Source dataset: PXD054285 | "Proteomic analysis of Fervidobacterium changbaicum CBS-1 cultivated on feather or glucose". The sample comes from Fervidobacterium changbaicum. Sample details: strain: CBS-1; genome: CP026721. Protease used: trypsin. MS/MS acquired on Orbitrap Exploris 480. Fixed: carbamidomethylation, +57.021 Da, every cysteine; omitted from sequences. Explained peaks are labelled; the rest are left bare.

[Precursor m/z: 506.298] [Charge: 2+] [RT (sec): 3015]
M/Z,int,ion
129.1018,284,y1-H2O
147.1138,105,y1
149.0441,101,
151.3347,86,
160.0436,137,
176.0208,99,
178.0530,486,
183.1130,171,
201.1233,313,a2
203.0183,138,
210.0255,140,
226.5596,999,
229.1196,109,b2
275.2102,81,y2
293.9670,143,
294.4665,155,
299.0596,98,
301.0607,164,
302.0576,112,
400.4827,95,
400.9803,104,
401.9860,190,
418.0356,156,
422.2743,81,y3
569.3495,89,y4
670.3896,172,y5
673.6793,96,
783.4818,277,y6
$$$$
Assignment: EVLTFFKK (firm)
Modified residues: none; Chemical formula: C50H78N10O12; Intensity explained: 29%; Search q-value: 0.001; Observed mass: 1010.581 Da; Order not shown by the fragments: E1-V2